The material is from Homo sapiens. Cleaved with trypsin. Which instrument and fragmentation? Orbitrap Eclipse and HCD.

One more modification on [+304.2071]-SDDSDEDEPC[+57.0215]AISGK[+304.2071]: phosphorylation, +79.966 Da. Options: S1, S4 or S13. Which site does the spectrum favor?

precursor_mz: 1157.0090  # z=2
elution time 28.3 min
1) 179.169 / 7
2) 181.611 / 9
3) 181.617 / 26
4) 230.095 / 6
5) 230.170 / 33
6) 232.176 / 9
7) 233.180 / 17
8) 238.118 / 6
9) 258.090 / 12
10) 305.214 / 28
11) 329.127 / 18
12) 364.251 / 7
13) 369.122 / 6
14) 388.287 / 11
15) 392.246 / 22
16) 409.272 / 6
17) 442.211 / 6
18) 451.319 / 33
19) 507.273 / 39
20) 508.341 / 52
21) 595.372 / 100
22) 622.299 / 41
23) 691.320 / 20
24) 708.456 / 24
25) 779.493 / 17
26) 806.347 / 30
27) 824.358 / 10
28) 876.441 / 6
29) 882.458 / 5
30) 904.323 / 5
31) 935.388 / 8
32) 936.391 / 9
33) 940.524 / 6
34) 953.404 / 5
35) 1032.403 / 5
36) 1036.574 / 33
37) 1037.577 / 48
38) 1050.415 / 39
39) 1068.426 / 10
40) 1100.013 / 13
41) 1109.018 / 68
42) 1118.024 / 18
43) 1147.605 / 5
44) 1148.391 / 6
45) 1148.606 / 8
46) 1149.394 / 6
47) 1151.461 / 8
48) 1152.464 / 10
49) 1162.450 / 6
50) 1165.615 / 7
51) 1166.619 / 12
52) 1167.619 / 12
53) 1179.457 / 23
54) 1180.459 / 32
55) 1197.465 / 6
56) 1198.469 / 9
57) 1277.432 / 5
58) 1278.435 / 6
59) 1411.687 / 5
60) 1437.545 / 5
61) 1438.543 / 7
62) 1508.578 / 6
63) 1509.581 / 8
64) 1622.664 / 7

Modification site S4, peptide [+304.2071]-SDDS[+79.9663]DEDEPC[+57.0215]AISGK[+304.2071]. b1 at 392.246, b2 at 507.273 and b3 at 622.299 will fit S4 but will not fit S1. The signal assigned to y3 at 595.372, y4 at 708.456 and y7 at 1036.574 is compatible with S4 and not with S13.

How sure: near certain, 99%
Fragment assignments: y3 (595.37), y2 (508.34), b3 (622.30), b2 (507.27), b7-H3PO4 (1050.42), y7 (1036.57), y1 (451.32), b8-H3PO4 iso1 (1180.46), b5-H3PO4 (806.35), intact tag (305.21), y4 (708.46), b8-H3PO4 (1179.46), b1 (392.25), b4-H3PO4 (691.32), int PC[+57.0215]A (329.13), y5 (779.49), int PC[+57.0215] (258.09), b6-H3PO4 iso1 (936.39), b6-H3PO4 (935.39), y8 (1165.62), a1 (364.25), b8 iso1 (1278.44), int PC[+57.0215]-CO (230.10), b7 iso1 (1149.39), b7 (1148.39), int PC[+57.0215]AI (442.21), b8 (1277.43), b5 (904.32), y8-H2O (1147.61)